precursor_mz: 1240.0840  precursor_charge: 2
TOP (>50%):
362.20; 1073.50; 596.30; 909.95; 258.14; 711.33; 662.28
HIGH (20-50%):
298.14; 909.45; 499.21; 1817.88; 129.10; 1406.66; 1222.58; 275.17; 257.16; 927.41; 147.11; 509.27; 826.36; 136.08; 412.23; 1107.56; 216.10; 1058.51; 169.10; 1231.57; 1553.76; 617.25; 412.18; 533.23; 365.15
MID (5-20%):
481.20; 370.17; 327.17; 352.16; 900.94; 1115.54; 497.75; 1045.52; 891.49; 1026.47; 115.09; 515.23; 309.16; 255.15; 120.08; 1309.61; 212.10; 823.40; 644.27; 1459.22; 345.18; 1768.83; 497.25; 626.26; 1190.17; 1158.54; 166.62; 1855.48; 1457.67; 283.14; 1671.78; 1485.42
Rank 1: YSGGPAEPASRPPWVTDDSFSQK (almost certain, 99%)
Chemical formula: C110H159N29O37; Precursor mass error: +3.3 ppm; Cleavages seen: 15 of 22; Stretches of unproven order: S2-G4, P5-A6, P8-R11, P13-W14
Peak assignments: 120.08 -> imm. F; 129.10 -> y(1)-18; 136.08 -> imm. Y; 147.11 -> y(1); 169.10 -> int(PA); 212.10 -> int(GGP); 216.10 -> int(SQ); 257.16 -> y(2)-18; 258.14 -> y(2)-17; 275.17 -> y(2); 283.14 -> int(GGPA); 298.14 -> int(PAE); 345.18 -> y(3)-17; 362.20 -> y(3); 365.15 -> b(4); 412.23 -> int(PASR); 509.27 -> y(4); 515.23 -> b(6)-18; 533.23 -> b(6); 596.30 -> y(5); 644.27 -> b(7)-18; 662.28 -> b(7); 711.33 -> y(6); 826.36 -> y(7); 909.45 -> y(16)^2; 909.95 -> y(16)^2 M+1; 927.41 -> y(8); 1026.47 -> y(9); 1073.50 -> b(11); 1158.54 -> y(22)^2; 1231.57 -> p-17^2; 1309.61 -> y(11); 1406.66 -> y(12); 1768.83 -> b(17); 1817.88 -> y(16)

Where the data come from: Derived from Homo sapiens. Experimental condition: clinical group: histologically normal; time: adult; material: heart; extract: basic reversed-phase peptide fractionation; method: basic reversed-phase fractionation, LTQ Orbitrap Velos; fraction: 07. These are HCD spectra.